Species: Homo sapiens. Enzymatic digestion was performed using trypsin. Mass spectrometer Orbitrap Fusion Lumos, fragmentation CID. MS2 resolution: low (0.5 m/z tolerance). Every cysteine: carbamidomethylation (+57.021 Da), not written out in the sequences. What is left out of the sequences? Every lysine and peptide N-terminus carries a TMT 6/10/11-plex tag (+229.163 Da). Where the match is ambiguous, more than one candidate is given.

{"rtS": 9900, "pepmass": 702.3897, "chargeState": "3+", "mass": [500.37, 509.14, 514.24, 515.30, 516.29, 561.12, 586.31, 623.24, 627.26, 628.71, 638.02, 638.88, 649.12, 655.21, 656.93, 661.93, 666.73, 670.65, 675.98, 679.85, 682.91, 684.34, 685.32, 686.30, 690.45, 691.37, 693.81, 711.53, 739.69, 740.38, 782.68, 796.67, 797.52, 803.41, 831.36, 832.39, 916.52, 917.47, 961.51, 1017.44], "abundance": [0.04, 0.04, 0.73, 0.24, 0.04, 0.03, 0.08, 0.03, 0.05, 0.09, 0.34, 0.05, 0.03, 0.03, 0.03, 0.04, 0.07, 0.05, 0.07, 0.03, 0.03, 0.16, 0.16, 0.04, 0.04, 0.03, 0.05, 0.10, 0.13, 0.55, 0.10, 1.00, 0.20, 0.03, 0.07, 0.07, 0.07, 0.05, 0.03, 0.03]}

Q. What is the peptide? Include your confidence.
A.
1. M(ox)ALELLTQEFGIPIER, firm

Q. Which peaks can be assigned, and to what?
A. 514.24 -> y4; 515.30 -> y4 isotope; 627.26 -> y5; 628.71 -> b9-H2O++; 638.02 -> b9++; 684.34 -> y6; 690.45 -> b4; 711.53 -> b10++; 740.38 -> b11++; 796.67 -> b12++; 803.41 -> b5; 831.36 -> y7; 916.52 -> b6; 917.47 -> b6 isotope; 1017.44 -> b7

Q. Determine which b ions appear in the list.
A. b4, b5, b6, b7, b9, b10, b11 and b12.

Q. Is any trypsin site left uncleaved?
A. Zero.